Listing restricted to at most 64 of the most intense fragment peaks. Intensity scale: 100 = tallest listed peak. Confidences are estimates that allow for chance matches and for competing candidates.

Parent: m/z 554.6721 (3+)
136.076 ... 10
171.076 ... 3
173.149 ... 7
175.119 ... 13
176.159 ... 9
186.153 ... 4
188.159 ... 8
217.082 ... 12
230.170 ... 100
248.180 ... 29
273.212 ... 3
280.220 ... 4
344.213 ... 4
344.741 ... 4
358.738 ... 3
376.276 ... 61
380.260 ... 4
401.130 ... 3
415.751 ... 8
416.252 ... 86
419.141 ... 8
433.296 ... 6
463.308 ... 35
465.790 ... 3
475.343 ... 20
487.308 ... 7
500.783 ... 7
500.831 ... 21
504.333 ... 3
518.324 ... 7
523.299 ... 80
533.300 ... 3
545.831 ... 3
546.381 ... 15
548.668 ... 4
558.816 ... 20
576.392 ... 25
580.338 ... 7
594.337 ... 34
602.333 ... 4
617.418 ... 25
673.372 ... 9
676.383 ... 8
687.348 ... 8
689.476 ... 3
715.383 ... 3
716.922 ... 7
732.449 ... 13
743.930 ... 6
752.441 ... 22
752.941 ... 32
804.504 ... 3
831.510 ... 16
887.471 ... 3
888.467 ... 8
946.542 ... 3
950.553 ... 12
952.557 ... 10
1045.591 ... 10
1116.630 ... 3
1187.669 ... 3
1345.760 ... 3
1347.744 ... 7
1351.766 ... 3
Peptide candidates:
1. [TMT6plex]-K[TMT6plex]EDVDAAVK[TMT6plex]: very strong, 99%
Calculated mass: 1660.9968 Da
Precursor mass error: -1.4 ppm
Matched intensity: 55%
Source protein: Bifunctional glutamate/proline--tRNA ligase (EPRS1, P07814)
Protein positions: 774-782
Protein's organism: Homo sapiens
Measured neutral mass: 1660.994 Da
Peak labels: 230.17 intact tag, 358.74 b2++, 376.28 y1, 416.25 b3++, 465.79 b4++, 475.34 y2, 523.30 b5++, 546.38 y3, 548.67 parent-H2O+++, 558.82 b6++, 594.34 b7++, 617.42 y4, 732.45 y5, 831.51 parent++, 946.54 y7, 1045.59 b5, 1116.63 b6, 1187.67 b7

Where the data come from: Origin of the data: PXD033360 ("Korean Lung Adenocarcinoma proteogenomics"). The sample material stems from Homo sapiens. Sample details: material: lung tissue; clinical group: never-smoker lung adenocarcinoma without EGFR or ALK alteration; extract: tryptic peptides, high-pH reversed-phase fraction, global proteome; fraction: 12. Proteolysis was carried out with trypsin. Tandem mass spectra were obtained on Q Exactive by means of HCD fragmentation.